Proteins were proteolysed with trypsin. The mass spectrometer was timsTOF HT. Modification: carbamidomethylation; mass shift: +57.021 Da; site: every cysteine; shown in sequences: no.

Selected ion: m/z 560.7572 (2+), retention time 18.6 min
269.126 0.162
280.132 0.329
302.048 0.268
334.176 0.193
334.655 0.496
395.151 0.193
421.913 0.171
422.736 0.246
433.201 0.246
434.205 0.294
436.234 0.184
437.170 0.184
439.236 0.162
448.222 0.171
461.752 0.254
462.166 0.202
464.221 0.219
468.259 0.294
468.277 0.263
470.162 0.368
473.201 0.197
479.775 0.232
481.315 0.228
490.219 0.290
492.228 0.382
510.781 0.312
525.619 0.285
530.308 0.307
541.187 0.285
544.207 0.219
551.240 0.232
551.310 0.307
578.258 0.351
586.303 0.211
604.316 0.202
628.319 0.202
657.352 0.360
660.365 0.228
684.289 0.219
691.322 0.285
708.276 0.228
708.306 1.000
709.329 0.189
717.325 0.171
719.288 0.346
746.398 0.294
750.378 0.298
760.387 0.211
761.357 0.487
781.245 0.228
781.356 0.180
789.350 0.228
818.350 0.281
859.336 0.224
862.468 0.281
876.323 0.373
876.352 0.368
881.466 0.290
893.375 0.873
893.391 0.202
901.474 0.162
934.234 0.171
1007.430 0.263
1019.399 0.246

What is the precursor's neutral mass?
1119.500 Da, where the mass equals 2 times (m/z − 1.00728).

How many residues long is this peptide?
Residue count: 10.

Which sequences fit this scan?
{"LNNAMSGEER": "99%"}

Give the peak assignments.
* 708.306 = y6
* 893.375 = y8
* 876.352 = y8-NH3
* 280.132 = y5-H2O++
* 490.219 = y4
* 1007.430 = y9
* 433.201 = y3
* 473.201 = y4-NH3